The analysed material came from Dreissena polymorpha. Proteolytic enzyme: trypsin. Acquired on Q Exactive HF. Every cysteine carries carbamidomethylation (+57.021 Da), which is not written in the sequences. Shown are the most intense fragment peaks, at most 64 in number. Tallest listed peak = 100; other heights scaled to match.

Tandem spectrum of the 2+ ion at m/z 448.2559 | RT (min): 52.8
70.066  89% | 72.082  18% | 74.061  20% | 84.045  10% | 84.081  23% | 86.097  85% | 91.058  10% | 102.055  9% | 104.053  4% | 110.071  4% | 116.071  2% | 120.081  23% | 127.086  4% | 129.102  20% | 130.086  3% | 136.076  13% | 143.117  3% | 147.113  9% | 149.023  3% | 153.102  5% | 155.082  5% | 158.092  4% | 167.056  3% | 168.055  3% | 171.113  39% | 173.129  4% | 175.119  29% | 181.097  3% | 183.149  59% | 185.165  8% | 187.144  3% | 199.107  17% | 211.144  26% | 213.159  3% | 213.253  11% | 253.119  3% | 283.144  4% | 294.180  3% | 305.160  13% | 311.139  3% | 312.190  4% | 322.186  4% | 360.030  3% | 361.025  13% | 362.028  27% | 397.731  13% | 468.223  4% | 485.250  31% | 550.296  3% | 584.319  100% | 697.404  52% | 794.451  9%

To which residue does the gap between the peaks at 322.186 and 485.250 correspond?
The two peaks differ by 163.064; this matches tyrosine (Y), residue mass 163.063.

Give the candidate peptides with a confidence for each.
1. TPIVYFR [secure, 99%]

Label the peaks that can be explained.
y(4) = 584.319, imm(P) = 70.066, imm(L/I) = 86.097, PI-CO internal = 183.149, y(5) = 697.404, a(2) = 171.113, y(3) = 485.250, y(1) = 175.119, PI internal = 211.144, imm(F) = 120.081, a(1) = 74.061, imm(V) = 72.082, b(2) = 199.107, imm(Y) = 136.076, y(2)-NH3 = 305.160, y(6)²⁺ = 397.731, y(6) = 794.451, IV-CO internal = 185.165, b(3) = 312.190, y(1)-NH3 = 158.092, y(2) = 322.186, y(3)-NH3 = 468.223, YF-CO internal = 283.144, IV internal = 213.159, YF internal = 311.139, b(3)-H2O = 294.180, b(2)-H2O = 181.097

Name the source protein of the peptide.
C1q domain-containing protein (DPMN_143321, A0A9D4GDG1), residues 111 to 117.